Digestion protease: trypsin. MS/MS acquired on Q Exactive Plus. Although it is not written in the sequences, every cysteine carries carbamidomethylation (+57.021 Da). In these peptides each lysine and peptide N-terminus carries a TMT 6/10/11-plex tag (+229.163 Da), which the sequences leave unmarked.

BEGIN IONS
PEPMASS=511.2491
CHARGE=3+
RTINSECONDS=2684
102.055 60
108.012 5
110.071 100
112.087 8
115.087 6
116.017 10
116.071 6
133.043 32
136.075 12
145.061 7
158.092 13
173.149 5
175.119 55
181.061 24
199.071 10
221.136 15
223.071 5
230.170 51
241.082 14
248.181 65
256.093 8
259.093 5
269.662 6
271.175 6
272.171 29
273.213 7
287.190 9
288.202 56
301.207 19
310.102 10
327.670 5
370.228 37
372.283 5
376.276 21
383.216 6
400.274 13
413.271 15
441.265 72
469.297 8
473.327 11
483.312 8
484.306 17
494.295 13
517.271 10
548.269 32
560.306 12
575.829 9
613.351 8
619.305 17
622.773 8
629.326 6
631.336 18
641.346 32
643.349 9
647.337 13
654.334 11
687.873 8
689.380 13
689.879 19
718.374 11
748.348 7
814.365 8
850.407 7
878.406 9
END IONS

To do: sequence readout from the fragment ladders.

A precursor at m/z 511.2491 with charge 3+ means a neutral mass of 1530.725 Da.

Take water plus a proton (19.018) as the start and read the y series from the C-terminus:
y1 175.119: +156.101 = R
y2 288.202: +113.083 = L/I
y4 517.271: +229.069 = a mass that would fit D + N
y5 654.334: +137.063 = H
y6 814.365: +160.031 = C(+57.02)
Delta mass, final y ion to intact peptide (MH+): 717.37 = an unresolved gap

b series (read from the N-terminus; start 1.007, a proton):
b1 287.190: +286.183 = G with the terminal +229.16
b2 400.274: +113.084 = L/I
b3 560.306: +160.032 = C(+57.02)
b4 647.337: +87.031 = S
b5 718.374: +71.037 = A
b6 878.406: +160.032 = C(+57.02)

Combined: GLCSACH{229.069}LR. These steps give only the mass of each gap. L = Leu or Ile.

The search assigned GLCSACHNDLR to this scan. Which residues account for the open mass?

229.069: ND, 229.070 by calculation
Calculated mass 1530.723 Da; observed 1530.725 Da.

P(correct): 0.99
Peak labels: 175.119 = y1; 288.202 = y2; 517.271 = y4; 654.334 = y5; 327.670 = y5²⁺; 814.365 = y6; 287.190 = b1; 400.274 = b2; 560.306 = b3; 647.337 = b4; 718.374 = b5; 878.406 = b6; 622.773 = b9²⁺; 158.092 = y1-NH3; 271.175 = y2-NH3; 629.326 = b4-H2O; 372.283 = a2; 850.407 = a6; 110.071 = immonium H; 112.087 = immonium R-NH3; 133.043 = immonium C(cam); 230.170 = tag ion